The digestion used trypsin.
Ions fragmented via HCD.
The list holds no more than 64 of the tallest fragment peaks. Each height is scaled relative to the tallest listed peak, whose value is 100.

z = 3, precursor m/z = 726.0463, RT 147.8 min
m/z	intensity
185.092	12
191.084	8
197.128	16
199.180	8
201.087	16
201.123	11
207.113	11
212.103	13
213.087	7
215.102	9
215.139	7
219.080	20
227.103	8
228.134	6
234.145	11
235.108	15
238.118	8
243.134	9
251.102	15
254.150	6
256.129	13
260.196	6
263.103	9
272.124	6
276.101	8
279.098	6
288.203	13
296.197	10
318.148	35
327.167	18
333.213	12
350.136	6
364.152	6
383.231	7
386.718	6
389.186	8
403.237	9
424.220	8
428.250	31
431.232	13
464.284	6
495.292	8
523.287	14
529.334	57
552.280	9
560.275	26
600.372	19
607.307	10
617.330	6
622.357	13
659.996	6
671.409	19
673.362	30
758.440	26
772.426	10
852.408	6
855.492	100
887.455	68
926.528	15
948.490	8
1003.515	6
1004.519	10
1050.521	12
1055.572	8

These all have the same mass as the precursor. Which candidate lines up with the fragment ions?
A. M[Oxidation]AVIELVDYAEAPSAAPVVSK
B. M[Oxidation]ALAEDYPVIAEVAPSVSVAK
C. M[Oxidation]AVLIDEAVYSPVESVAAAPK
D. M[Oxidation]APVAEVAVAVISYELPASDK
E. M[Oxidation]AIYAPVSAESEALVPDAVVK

Option A.

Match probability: 99%
Fragment matches: y2 234.15, y3 333.21, y5 529.33, y6 600.37, y7 671.41, y8 758.44, y9 855.49, y9(2+) 428.25, y10 926.53, y11 1055.57, b2 219.08, b3 318.15, b4 431.23, b5 560.28, b6 673.36, b7 772.43, b8 887.46, b9 1050.52, b3-CH4SO 254.15, a2 191.08, a4 403.24, internal-PS 185.09, internal-PV 197.13, internal-AE 201.09, internal-YA-CO 207.11, internal-VD 215.10, internal-IE-CO 215.14, internal-YA 235.11, internal-APS-H2O 238.12, internal-IE 243.13, internal-DY-CO 251.10, internal-APS 256.13, internal-AEA 272.12, internal-DY 279.10, internal-PVV 296.20, internal-APSA 327.17, internal-DYA 350.14, internal-YAE 364.15, internal-PVVS 383.23, internal-PSAAP 424.22, internal-PSAAPV 523.29